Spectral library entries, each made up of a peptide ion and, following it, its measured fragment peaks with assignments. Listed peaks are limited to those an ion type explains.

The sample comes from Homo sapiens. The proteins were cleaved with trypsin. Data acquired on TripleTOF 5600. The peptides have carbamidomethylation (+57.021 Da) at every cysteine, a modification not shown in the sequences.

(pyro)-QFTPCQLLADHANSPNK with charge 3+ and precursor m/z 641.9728
84.044 47 a1
86.098 73 imm(L/I)
120.084 39 imm(F)
129.101 43 y1-H2O
147.111 43 y1
358.211 46 y3
360.157 60 b3
438.176 38 int(DHAN)
445.246 46 y4
477.220 39 y9^2
499.237 51 int(PCQL)
533.767 35 y10^2
590.312 51 y11^2
612.310 67 y6-H2O
630.317 85 y6
636.299 38 prec-NH3^3
654.349 46 y12^2
734.363 72 y13^2
767.386 51 y7
782.871 100 y14^2
865.378 31 y8-NH3
953.451 94 y9
1179.619 72 y11
Assignment confidence: very high, 99%

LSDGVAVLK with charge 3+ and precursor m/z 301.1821
86.093 41 imm(L/I)
180.133 7 y3^2
183.113 6 b2-H2O
201.124 7 b2
215.654 29 y4^2
228.135 6 int(GVA)
242.186 8 y2-H2O
260.195 100 y2
316.152 12 b3
345.172 11 a4
355.153 8 b4-H2O
359.155 24 int(SDGV)
359.263 73 y3
373.179 53 b4
430.305 99 y4
454.229 10 b5-H2O
472.237 31 b5
543.283 17 b6
586.388 9 y6
Assignment confidence: high, 90%

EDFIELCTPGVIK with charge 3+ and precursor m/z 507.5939
86.096 64 imm(L/I)
257.174 21 y5^2
260.201 19 y2
359.265 13 y3
374.134 23 b3-H2O
390.206 13 int(FIE)
392.149 35 b3
416.289 21 y4
487.220 44 b4-H2O
505.234 22 b4
513.340 100 y5
634.273 53 b5
747.360 18 b6
774.414 37 y7
887.509 14 y8
1016.547 10 y9
Assignment confidence: very high, 99%

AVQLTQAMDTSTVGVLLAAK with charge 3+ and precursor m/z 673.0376
171.112 53 b2
201.122 46 y2-NH3
402.278 70 y4
412.249 43 b4
496.267 100 b5-NH3
513.296 50 b5
515.357 97 y5
614.435 64 y6
623.349 57 b6-H2O
712.402 60 b7
770.519 100 y8
871.550 67 y9
1059.519 69 b10
Assignment confidence: very high, 99%

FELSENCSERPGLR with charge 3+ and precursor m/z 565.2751
120.078 18 imm(F)
215.140 2 int(EL-CO)
243.135 7 int(EL)
249.121 33 a2
277.117 25 b2
288.202 2 y2
299.695 3 y5^2
390.210 4 b3
425.260 3 y4-NH3
442.280 11 y4
487.751 3 y8^2
536.264 3 y9-NH3^2
544.768 5 y9^2
581.359 3 y5-NH3
598.371 3 y5
609.293 8 y10^2
652.816 42 y11^2
700.345 8 y12-H2O^2
709.358 100 y12^2
764.875 6 y13-H2O^2
773.872 16 y13^2
797.418 3 y7-NH3
957.477 6 y8-NH3
Assignment confidence: very high, 99%